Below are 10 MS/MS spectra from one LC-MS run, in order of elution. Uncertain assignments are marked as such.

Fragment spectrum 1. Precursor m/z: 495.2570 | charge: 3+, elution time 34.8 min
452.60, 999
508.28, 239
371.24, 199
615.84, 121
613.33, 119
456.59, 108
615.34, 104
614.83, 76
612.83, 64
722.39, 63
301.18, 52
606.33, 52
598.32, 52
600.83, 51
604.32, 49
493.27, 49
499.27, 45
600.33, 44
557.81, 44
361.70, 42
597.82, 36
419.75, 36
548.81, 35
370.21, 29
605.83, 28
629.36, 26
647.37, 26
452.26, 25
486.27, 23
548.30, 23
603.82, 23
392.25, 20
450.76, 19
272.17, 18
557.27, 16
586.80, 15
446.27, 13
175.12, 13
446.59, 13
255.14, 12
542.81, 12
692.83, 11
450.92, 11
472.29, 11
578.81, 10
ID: [TMTpro]-SS[Phospho]SVPRDVPR (tentative) / [TMTpro]-SSS[Phospho]VPRDVPR (tentative)
Assignments, assuming the first: 508.28 = b_7-H3PO4 2+; 371.24 = y_3; 722.39 = y_6-NH3; 557.81 = b_8-H3PO4 2+; 361.70 = y_6-NH3 2+; 419.75 = y_7 2+; 370.21 = y_6 2+; 647.37 = b_4-H3PO4; 486.27 = y_4; 548.30 = b_3-H3PO4; 392.25 = b_1; 450.76 = b_6-H3PO4 2+; 272.17 = y_2; 557.27 = b_7 2+; 175.12 = y_1; 255.14 = y_2-NH3

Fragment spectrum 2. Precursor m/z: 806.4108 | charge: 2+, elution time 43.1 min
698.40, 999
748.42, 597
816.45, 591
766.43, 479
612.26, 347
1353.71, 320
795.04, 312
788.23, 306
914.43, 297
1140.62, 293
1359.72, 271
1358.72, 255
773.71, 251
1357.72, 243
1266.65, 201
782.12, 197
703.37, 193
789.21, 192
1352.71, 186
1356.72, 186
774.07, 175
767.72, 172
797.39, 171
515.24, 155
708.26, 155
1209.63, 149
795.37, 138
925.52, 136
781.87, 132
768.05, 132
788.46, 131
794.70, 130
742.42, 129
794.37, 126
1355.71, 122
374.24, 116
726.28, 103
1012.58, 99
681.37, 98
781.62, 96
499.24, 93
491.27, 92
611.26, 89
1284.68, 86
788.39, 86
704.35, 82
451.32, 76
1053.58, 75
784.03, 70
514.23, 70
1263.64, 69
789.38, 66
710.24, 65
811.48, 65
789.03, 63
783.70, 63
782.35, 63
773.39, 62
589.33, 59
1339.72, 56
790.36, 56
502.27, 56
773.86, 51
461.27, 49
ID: [TMTpro]-S[Phospho]SQNIPVQQAR (firm)
Modified residues: a TMTpro tag on the N-terminus and phosphorylation on S1 | Formula: C58[13C]7H112N19[15N]2O24P
Assignments: 698.40 = y_6; 816.45 = b_5-H3PO4; 914.43 = b_5; 1140.62 = y_10; 703.37 = b_4-H3PO4; 925.52 = y_8; 1012.58 = b_7-H3PO4; 681.37 = y_6-NH3; 1053.58 = y_9; 811.48 = y_7; 589.33 = b_3-H3PO4; 1339.72 = b_10-H3PO4; 502.27 = y_4; 461.27 = b_2-H3PO4

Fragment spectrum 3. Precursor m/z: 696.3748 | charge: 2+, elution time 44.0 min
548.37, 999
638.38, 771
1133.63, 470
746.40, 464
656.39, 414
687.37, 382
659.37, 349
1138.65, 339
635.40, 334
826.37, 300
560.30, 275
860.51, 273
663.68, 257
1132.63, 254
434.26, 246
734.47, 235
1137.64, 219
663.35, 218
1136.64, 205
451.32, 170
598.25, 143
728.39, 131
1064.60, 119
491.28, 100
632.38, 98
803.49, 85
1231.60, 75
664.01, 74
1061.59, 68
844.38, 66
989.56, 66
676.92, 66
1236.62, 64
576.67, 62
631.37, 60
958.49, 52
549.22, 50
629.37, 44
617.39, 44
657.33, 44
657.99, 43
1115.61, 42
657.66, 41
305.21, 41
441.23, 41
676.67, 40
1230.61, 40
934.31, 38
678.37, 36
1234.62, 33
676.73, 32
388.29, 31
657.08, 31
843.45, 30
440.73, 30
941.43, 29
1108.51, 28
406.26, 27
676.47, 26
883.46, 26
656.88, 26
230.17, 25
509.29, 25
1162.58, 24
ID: [TMTpro]-EGS[Phospho]VSPK[TMTpro] (firm)
Modified residues: a TMTpro tag on the N-terminus, phosphorylation on S3 and a TMTpro tag on K7 | Formula: C45[13C]14H101N10[15N]4O21P
Assignments: 548.37 = y_2; 746.40 = b_5-H3PO4; 687.37 = prec-H2O 2+; 659.37 = b_4-H3PO4; 635.40 = y_3; 826.37 = b_5-H2O; 560.30 = b_3-H3PO4; 860.51 = y_6-H3PO4; 434.26 = b_1; 734.47 = y_4; 451.32 = y_1; 491.28 = b_2; 803.49 = y_5-H3PO4; 844.38 = b_5; 958.49 = y_6; 617.39 = y_3-H2O; 305.21 = cleaved tag; 843.45 = b_6-H3PO4; 941.43 = b_6; 406.26 = a_1; 883.46 = y_5-H2O

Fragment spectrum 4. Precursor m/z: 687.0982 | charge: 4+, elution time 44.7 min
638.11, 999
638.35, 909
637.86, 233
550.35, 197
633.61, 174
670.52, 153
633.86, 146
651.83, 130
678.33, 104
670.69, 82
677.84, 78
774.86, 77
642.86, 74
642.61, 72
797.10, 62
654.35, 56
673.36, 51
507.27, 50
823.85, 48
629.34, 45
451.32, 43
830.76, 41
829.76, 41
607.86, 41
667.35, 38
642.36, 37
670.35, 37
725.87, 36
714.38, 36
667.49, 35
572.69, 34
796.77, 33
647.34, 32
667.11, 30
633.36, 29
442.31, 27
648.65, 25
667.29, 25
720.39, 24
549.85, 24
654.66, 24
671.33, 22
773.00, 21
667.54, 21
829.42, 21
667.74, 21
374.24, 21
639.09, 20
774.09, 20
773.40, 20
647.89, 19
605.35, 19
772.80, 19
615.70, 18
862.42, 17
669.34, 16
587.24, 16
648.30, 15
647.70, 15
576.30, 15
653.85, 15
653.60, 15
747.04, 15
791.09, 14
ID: [TMTpro]-SDS[Phospho]EEK[TMTpro]S[Phospho]DSEK[TMTpro]K[TMTpro] (tentative) / [TMTpro]-S[Phospho]DSEEK[TMTpro]S[Phospho]DSEK[TMTpro]K[TMTpro] (speculative)
Assignments, assuming the first: 550.35 = y_4 2+; 774.86 = b_8-H3PO4 2+; 507.27 = b_2; 823.85 = b_8 2+; 451.32 = y_1; 607.86 = y_5 2+; 442.31 = y_2 2+; 605.35 = y_7 3+; 576.30 = b_3-H3PO4; 747.04 = y_10 3+

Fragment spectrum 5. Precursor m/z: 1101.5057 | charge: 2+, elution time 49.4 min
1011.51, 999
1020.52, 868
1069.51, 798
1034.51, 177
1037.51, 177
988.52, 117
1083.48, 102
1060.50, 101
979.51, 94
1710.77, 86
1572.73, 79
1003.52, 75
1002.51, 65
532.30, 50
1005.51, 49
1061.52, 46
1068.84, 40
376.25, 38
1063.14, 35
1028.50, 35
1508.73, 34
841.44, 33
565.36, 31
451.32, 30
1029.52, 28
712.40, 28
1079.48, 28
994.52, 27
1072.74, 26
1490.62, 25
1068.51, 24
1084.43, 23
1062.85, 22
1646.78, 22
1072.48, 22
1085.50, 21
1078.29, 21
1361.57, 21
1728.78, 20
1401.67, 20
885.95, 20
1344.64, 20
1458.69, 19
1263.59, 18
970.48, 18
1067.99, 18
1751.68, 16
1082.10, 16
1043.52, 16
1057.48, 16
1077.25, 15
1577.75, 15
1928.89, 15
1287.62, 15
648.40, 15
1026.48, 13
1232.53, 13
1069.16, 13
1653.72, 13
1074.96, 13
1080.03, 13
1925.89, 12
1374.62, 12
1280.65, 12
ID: [TMTpro]-ASS[Phospho]GGGGGGLM[Oxidation]EEM[Oxidation]NK[TMTpro] (fair) / [TMTpro]-AS[Phospho]SGGGGGGLM[Oxidation]EEM[Oxidation]NK[TMTpro] (speculative)
Assignments, assuming the first: 1069.51 = prec-CH4SO 2+; 1572.73 = y_13; 532.30 = b_3-H3PO4; 376.25 = b_1; 1508.73 = y_13-CH4SO; 841.44 = y_4; 565.36 = y_2; 451.32 = y_1; 712.40 = y_3; 1490.62 = b_13; 1085.50 = b_10; 1361.57 = b_12; 1728.78 = y_15-H3PO4; 1401.67 = y_10; 1344.64 = y_9; 1458.69 = y_11; 1263.59 = b_12-H3PO4; 970.48 = y_5; 1751.68 = b_15; 1287.62 = y_8; 648.40 = y_3-CH4SO; 1232.53 = b_11; 1653.72 = b_15-H3PO4; 1280.65 = y_9-CH4SO

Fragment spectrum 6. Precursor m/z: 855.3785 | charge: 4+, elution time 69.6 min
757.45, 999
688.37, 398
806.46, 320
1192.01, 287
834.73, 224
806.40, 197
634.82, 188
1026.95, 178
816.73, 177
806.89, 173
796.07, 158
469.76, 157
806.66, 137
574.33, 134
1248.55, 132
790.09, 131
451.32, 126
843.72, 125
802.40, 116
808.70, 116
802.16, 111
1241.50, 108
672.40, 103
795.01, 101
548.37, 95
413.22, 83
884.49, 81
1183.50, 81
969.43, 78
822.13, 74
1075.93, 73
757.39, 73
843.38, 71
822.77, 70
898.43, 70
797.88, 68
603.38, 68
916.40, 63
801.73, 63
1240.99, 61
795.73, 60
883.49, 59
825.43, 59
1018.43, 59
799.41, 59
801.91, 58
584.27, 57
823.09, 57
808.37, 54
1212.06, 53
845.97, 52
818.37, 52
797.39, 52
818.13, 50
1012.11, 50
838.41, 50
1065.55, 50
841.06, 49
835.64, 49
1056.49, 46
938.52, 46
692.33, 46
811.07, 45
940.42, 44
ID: [TMTpro]-SHS[Phospho]ANDSEEFFREDDSGADLHNATNLR (tentative) / [TMTpro]-S[Phospho]HSANDSEEFFREDDSGADLHNATNLR (speculative)
Assignments, assuming the first: 688.37 = y_6; 1192.01 = b_19-H3PO4 2+; 634.82 = y_12 2+; 1026.95 = b_15-H3PO4 2+; 469.76 = y_8 2+; 574.33 = y_5; 1248.55 = b_20-H3PO4 2+; 808.70 = y_21 3+ iso1; 1241.50 = b_19 2+ iso1; 413.22 = y_7 2+; 969.43 = b_14-H3PO4 2+; 1075.93 = b_15 2+; 898.43 = b_6-H3PO4; 1240.99 = b_19 2+; 825.43 = y_7; 1018.43 = b_14 2+; 808.37 = y_21 3+; 1212.06 = y_21 2+; 938.52 = y_8; 692.33 = y_13 2+

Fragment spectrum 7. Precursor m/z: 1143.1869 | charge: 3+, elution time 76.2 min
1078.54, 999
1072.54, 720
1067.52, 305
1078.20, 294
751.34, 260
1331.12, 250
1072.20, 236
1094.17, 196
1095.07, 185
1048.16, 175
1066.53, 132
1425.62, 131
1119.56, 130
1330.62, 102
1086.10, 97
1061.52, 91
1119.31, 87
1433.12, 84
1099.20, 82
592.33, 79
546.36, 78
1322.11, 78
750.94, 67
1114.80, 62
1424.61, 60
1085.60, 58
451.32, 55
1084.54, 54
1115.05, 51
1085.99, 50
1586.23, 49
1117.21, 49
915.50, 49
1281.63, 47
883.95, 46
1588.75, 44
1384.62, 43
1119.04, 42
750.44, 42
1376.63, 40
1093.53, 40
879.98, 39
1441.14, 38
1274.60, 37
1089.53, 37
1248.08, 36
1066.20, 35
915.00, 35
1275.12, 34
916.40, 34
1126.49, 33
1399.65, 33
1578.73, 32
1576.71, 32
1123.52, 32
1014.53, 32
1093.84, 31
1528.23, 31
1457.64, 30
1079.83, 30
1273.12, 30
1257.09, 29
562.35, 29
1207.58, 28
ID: [TMTpro]-LSS[Phospho]EDEEES[Phospho]EAEEGQSEASGK[TMTpro]K[TMTpro] (speculative) / [TMTpro]-LS[Phospho]SEDEEES[Phospho]EAEEGQSEASGK[TMTpro]K[TMTpro] (speculative)
Assignments, assuming the first: 1078.54 = y_15-H3PO4 2+; 750.94 = y_9 2+ iso1; 451.32 = y_1; 915.50 = y_12 2+ iso1; 1119.04 = y_15-NH3 2+; 750.44 = y_9 2+; 1248.08 = y_17-NH3 2+; 915.00 = y_12 2+; 916.40 = b_5; 1207.58 = y_17-H3PO4 2+

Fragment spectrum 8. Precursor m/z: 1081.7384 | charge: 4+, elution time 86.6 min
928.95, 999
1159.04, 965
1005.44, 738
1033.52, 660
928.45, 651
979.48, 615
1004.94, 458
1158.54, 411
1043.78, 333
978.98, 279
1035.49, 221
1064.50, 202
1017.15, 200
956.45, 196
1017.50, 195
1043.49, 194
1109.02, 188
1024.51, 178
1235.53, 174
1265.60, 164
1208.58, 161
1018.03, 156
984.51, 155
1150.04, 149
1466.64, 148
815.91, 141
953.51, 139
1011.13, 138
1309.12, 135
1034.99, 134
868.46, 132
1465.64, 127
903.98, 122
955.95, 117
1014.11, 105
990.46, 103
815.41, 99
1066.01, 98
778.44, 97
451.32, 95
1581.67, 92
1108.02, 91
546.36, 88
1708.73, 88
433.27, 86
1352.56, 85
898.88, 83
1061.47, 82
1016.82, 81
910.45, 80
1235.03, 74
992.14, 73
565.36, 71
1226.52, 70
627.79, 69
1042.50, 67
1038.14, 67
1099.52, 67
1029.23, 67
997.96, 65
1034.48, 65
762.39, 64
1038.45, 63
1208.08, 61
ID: [TMTpro]-QIS[Phospho]YNC[Carbamidomethyl]SDLDQSNVTEETPEGEEHPVADTENK[TMTpro] (fair) / [TMTpro]-QISY[Phospho]NC[Carbamidomethyl]SDLDQSNVTEETPEGEEHPVADTENK[TMTpro] (speculative)
Assignments, assuming the first: 928.95 = y_14 2+ iso1; 1159.04 = y_18 2+ iso1; 928.45 = y_14 2+; 979.48 = y_15 2+ iso1; 1158.54 = y_18 2+; 978.98 = y_15 2+; 1035.49 = y_16-NH3 2+ iso1; 1043.49 = y_16 2+; 1208.58 = y_19 2+ iso1; 1150.04 = y_18-NH3 2+; 1466.64 = b_9 iso1; 815.91 = y_12 2+ iso1; 1034.99 = y_16-NH3 2+; 1465.64 = b_9; 990.46 = b_5; 815.41 = y_12 2+; 778.44 = b_4-H3PO4; 451.32 = y_1; 1108.02 = y_17 2+; 546.36 = b_2; 1708.73 = b_11; 433.27 = b_1; 1352.56 = b_8; 565.36 = y_2; 1099.52 = y_17-NH3 2+; 1034.48 = y_16-H2O 2+; 1208.08 = y_19 2+

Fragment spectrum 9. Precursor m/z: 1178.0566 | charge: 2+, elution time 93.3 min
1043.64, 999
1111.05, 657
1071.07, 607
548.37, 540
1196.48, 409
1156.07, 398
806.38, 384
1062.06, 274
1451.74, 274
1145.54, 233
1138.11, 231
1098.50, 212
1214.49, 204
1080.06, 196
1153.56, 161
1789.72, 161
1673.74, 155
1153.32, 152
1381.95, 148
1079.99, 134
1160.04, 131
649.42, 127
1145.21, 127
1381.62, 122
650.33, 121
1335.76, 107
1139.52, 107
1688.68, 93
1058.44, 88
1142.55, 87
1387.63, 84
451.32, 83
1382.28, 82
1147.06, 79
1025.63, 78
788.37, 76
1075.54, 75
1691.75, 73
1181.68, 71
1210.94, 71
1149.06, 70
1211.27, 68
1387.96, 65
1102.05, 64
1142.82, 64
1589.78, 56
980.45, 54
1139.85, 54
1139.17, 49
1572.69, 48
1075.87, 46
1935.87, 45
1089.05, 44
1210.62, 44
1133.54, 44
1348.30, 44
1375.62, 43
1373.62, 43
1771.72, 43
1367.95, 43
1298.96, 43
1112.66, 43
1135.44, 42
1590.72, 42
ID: [TMTpro]-DTESS[Phospho]PGSS[Phospho]PPSLTPK[TMTpro] (good) / [TMTpro]-DTES[Phospho]SPGSS[Phospho]PPSLTPK[TMTpro] (speculative)
Modified residues: a TMTpro tag on the N-terminus, phosphorylation on S5, phosphorylation on S9 and a TMTpro tag on K16 | Formula: C82[13C]14H159N19[15N]4O40P2
Assignments, assuming the first: 1043.64 = y_7; 548.37 = y_2; 806.38 = b_5-H3PO4; 1451.74 = y_11; 1214.49 = b_9-H3PO4; 1789.72 = b_14-H2O; 649.42 = y_3; 650.33 = b_3; 1688.68 = b_13-H2O; 1058.44 = b_7; 451.32 = y_1; 1025.63 = y_7-H2O; 1935.87 = y_15; 1112.66 = y_8-H3PO4

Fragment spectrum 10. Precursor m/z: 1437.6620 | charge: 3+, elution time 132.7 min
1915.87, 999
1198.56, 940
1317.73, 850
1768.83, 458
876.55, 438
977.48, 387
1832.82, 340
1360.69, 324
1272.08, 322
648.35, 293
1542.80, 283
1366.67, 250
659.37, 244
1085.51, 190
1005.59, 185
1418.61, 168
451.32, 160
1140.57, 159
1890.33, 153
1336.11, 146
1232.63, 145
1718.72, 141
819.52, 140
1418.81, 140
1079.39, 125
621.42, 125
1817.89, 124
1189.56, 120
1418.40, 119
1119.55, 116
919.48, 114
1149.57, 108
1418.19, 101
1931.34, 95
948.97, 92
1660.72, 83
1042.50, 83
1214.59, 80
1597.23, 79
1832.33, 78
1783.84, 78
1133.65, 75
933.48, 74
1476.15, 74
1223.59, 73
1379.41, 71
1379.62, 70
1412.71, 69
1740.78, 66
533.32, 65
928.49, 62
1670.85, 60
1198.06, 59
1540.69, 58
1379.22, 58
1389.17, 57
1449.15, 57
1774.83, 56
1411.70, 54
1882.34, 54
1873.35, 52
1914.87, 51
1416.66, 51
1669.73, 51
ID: [TMTpro]-EVDPSTGELQS[Phospho]LQM[Oxidation]PESEGPSS[Phospho]LDPSQEGPTGLK[TMTpro] (tentative) / [TMTpro]-EVDPSTGELQS[Phospho]LQM[Oxidation]PESEGPS[Phospho]SLDPSQEGPTGLK[TMTpro] (tentative)
Assignments, assuming the first: 1915.87 = b_14; 1198.56 = y_20 2+; 1317.73 = y_10; 1768.83 = b_13; 876.55 = y_6; 977.48 = y_16 2+; 1360.69 = b_10; 1272.08 = y_21 2+; 648.35 = b_3; 1542.80 = b_12-H3PO4; 659.37 = y_10 2+; 1085.51 = y_18 2+; 1005.59 = y_7; 451.32 = y_1; 1336.11 = y_22 2+; 1232.63 = b_9; 819.52 = y_5; 621.42 = y_3; 1817.89 = b_14-H3PO4; 1189.56 = y_20-H2O 2+; 1119.55 = b_8; 1149.57 = y_20-H3PO4 2+; 948.97 = y_15 2+; 1832.33 = y_31 2+; 1133.65 = y_8; 933.48 = b_6; 1476.15 = y_24 2+; 533.32 = b_2; 928.49 = y_16-H3PO4 2+; 1670.85 = b_13-H3PO4

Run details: Organism: Mus musculus. Conditions of this sample: material: bone marrow-derived macrophages. The digesting enzyme was trypsin. Note that the data were acquired on Orbitrap Eclipse with CID fragmentation.